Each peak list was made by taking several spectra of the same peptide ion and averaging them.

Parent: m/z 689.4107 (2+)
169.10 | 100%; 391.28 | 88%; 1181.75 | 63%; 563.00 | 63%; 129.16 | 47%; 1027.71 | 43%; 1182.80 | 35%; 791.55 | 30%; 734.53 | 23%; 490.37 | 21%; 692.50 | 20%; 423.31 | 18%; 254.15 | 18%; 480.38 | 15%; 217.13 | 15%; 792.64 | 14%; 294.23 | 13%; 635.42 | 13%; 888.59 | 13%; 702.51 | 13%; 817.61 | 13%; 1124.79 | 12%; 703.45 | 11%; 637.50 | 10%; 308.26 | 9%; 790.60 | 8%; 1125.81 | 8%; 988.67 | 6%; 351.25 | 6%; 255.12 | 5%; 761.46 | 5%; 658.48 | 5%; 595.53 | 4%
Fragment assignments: 169.10 a_2, 391.28 y_3, 1181.75 y_11, 563.00 y_10(2+), 129.16 y_1-18, 1027.71 y_9, 1182.80 y_11 isotope, 490.37 y_4, 254.15 b_3, 294.23 y_2, 888.59 b_9, 702.51 y_6, 817.61 y_7, 1124.79 y_10, 1125.81 y_10 isotope, 351.25 b_4, 761.46 a_8, 658.48 b_7-18
Interpretation: PVGPPLDLVVPFK
Confidence: secure
Molecular formula: C68H108N14O16; Bond coverage: 8 of 12; Stretches of unproven order: P1-V2, P5-L6, L8-V9, F12-K13

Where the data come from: The sample analysed here came from Zea mays. Fragmentation used: HCD. Fragment tolerance: 0.5 m/z.